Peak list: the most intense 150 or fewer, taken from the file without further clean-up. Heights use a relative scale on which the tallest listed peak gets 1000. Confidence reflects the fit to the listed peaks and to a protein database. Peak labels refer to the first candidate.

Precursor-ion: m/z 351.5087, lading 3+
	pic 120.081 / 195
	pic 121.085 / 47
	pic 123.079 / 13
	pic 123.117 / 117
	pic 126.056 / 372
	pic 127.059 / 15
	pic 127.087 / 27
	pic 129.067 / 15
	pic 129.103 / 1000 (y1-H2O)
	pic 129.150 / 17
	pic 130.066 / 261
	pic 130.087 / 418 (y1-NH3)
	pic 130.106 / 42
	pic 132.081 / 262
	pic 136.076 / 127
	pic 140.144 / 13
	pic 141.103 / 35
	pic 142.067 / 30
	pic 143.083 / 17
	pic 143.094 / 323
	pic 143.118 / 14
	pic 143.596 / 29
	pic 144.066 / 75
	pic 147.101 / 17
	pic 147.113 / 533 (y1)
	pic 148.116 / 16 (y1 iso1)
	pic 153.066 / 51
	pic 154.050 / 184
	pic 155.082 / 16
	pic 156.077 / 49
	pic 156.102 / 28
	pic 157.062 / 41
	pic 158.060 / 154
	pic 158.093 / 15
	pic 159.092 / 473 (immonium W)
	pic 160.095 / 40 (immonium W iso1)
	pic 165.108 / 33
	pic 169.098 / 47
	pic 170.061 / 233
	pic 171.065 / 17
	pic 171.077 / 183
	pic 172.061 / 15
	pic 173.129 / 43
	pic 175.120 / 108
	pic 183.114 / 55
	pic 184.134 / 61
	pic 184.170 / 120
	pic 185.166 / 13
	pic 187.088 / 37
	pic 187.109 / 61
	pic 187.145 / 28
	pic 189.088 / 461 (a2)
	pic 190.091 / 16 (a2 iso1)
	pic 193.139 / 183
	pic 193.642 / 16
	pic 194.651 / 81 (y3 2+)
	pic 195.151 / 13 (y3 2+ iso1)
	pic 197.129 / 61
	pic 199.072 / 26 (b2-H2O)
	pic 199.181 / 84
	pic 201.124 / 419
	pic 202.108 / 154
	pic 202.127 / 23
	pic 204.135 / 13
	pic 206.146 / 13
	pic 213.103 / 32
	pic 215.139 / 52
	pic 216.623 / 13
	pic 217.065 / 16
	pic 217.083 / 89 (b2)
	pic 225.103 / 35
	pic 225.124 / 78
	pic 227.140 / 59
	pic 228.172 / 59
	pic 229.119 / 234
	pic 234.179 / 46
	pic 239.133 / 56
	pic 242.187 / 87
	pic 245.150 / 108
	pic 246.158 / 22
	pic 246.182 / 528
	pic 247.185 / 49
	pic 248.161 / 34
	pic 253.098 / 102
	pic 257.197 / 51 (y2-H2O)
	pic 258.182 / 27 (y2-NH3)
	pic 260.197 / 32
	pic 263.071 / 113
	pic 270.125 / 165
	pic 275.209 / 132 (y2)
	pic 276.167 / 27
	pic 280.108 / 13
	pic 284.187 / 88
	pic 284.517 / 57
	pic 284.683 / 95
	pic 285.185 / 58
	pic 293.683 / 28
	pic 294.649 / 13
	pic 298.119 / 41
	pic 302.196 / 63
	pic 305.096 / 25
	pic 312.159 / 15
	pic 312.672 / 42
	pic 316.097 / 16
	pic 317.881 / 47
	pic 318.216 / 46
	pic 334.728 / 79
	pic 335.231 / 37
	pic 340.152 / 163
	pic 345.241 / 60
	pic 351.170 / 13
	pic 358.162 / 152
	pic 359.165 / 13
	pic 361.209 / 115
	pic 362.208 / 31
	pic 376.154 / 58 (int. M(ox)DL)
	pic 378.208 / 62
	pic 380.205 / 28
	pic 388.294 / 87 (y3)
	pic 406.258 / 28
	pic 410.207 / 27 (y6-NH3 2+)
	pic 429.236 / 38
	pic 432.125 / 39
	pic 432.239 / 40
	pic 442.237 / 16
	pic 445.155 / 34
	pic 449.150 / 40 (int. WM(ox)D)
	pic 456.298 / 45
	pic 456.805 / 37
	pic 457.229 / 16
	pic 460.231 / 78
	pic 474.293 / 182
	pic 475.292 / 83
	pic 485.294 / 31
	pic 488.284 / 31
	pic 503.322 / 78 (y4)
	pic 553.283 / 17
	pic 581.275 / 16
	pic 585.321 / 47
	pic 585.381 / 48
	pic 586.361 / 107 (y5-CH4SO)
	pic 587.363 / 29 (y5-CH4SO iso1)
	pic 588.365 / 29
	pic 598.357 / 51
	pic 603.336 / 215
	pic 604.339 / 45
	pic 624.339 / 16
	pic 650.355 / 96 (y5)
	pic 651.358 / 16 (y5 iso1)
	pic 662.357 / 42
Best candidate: SEWM(ox)DLKK
Est. probability: 99%
Competing matches: none in contention
PTMs: oxidation on M4; Chemical formula: C46H73N11O15S; Precursor mass error: +3.3 ppm; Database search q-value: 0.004; Source protein: La-related protein 7 (LARP7, Q4G0J3); Protein positions: 382-389; Neutral mass: 1051.504 Da

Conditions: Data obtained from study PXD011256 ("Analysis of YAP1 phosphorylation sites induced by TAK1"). Sample species: Homo sapiens. The study maps YAP residues phosphorylated by the kinase TAK1. Flag-tagged YAP was immunoprecipitated from HEK293T cells co-transfected with HA-tagged wild-type TAK1 or a kinase-dead TAK1 mutant, and its phosphorylation sites were compared by LC-MS/MS. Anti-Flag immunoprecipitation of YAP from transfected HEK293T cells, trypsin digestion 16 h, C18 ZipTip desalting; nano-LC (Easy nLC, 12 cm C18 1.9 µm column) on LTQ Orbitrap Elite; label-free phosphosite quantitation by extracted ion chromatograms. Cleaved with trypsin. Mass spectrometer LTQ Orbitrap Elite, fragmentation HCD.